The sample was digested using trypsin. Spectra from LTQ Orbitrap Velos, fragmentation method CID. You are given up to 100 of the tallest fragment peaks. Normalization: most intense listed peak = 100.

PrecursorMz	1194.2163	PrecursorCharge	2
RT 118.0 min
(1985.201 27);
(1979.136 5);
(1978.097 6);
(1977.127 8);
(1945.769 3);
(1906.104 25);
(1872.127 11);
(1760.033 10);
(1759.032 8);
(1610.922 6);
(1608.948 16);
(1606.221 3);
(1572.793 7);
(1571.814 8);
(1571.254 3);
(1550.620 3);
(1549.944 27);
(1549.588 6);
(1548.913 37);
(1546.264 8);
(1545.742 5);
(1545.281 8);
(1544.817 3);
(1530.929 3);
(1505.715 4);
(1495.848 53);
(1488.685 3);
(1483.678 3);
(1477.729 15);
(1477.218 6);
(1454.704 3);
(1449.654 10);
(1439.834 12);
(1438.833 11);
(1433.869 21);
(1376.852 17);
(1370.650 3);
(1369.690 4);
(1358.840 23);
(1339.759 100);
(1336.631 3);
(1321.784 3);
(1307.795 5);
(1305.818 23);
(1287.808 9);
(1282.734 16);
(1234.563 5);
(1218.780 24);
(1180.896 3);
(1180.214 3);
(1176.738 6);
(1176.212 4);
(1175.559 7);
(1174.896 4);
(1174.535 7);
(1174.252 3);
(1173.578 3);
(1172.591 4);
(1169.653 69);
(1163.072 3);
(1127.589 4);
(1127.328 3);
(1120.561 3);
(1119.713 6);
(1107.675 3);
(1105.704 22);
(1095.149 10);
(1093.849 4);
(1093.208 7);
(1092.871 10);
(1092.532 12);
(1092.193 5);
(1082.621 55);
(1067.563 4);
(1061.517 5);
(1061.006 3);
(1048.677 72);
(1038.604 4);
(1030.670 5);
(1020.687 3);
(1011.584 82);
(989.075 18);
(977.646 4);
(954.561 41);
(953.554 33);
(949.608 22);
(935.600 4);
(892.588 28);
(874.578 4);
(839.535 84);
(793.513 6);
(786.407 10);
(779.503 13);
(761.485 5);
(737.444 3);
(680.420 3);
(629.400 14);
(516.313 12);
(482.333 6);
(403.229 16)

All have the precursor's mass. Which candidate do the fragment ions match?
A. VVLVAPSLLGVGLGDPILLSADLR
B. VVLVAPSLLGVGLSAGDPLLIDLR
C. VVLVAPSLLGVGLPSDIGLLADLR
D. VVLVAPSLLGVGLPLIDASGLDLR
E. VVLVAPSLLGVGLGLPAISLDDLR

VVLVAPSLLGVGLSAGDPLLIDLR, candidate B.

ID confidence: near certain, 99%
Peak labels: {"403.229": "y3", "482.333": "b5", "516.313": "y4", "629.400": "y5", "761.485": "b8-H2O", "779.503": "b8", "839.535": "y7", "874.578": "b9-H2O", "892.588": "b9", "949.608": "b10", "953.554": "y19++", "954.561": "y8", "989.075": "y20++", "1011.584": "y9", "1020.687": "a11", "1030.670": "b11-H2O", "1038.604": "y21++", "1048.677": "b11", "1082.621": "y10", "1095.149": "y22++", "1105.704": "b12", "1169.653": "y11", "1218.780": "b13", "1282.734": "y12", "1287.808": "b14-H2O", "1305.818": "b14", "1339.759": "y13", "1358.840": "b15-H2O", "1376.852": "b15", "1433.869": "b16", "1438.833": "y14", "1439.834": "y14 isotope", "1495.848": "y15", "1548.913": "b17", "1608.948": "y16", "1759.032": "b19", "1760.033": "b19 isotope", "1872.127": "b20", "1906.104": "y19", "1977.127": "y20", "1985.201": "b21"}